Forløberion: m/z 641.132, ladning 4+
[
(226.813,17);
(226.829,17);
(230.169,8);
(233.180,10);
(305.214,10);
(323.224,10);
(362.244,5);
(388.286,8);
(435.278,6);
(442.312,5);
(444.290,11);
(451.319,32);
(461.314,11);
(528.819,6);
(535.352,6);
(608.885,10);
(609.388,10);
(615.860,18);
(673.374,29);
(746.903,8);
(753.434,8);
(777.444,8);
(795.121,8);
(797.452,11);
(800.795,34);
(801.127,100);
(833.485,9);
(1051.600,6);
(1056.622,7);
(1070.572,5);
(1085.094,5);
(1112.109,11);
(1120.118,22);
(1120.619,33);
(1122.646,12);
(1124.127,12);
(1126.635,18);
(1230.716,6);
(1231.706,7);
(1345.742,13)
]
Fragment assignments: y1 (451.319) | y2²⁺ (442.312) | y3²⁺ (535.352) | y4²⁺ (608.885) | y7²⁺ (797.452) | b1 (461.314) | b5²⁺ (435.278) | b8 (1230.716) | b8²⁺ (615.860) | b9 (1345.742) | b9²⁺ (673.374) | b10²⁺ (746.903) | cleaved tag (305.214) | y4²⁺ iso1 (609.388)
Assignment: [+304.2071]-RPPITVFDDFWK[+304.2071]K[+304.2071]
Conf.: 0.99
PTMs: a TMTpro tag on the N-terminus, a TMTpro tag on K12 and a TMTpro tag on K13
Molecular formula: C104[13C]21H192N22[15N]6O28
Monoisotopic mass: 2560.4988 Da
Share of listed intensity explained: 31%
Bonds covered: 8 of 12
Measured neutral mass: 2560.499 Da

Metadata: Digestion was done with trypsin. Analysis was carried out on Orbitrap Fusion Lumos.